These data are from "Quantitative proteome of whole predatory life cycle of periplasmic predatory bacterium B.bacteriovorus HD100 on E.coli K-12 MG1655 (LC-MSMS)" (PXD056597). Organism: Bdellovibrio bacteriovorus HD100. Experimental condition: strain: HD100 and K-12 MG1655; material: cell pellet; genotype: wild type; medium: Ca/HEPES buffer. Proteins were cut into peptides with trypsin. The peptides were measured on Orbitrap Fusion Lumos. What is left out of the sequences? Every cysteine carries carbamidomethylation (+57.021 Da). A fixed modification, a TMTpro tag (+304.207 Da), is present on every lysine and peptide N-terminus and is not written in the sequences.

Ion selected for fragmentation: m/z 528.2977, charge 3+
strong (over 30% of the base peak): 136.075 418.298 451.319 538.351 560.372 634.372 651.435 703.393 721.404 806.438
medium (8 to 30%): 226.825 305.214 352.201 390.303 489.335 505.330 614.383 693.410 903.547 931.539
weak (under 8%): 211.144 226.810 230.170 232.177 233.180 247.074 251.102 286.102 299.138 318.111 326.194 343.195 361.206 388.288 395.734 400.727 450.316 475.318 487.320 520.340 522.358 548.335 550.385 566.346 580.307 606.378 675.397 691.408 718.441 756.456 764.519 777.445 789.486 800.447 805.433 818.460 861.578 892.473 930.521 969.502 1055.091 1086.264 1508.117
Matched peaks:
  451.32 y_1 +K
  614.38 y_2 +Y
  777.45 y_3 +Y
  892.47 y_4 +D
  418.30 b_1 +I
  489.34 b_2 +A
  560.37 b_3 +A
  691.41 b_4 +M
  806.44 b_5 +D
  969.50 b_6 +Y
  390.30 a_1
  318.11 int. AMD
  136.08 immonium Y
  305.21 cleaved tag
Peptide matches: {"IAAMDYYK": "99%"}
Chemical formula: C61[13C]14H117N11[15N]4O19S
Calculated monoisotopic mass: 1581.8722 Da
Precursor error: -0.6 ppm
Share of listed intensity explained: 39%
Bonds covered: 7 of 7
Protein: PLD phosphodiesterase domain-containing protein (Bd3603, Q6MHE6)
Protein positions: 30-37
Species: Bdellovibrio bacteriovorus
Order not shown by the fragments: none
Looks chimeric with: ISESPLLSK, 3+, precursor 528.00. Ions: b_2 505.33, y_2 538.35, b_3 634.37, y_3 651.44, b_4 721.40, y_4 764.52, b_5 818.46, b_6 931.54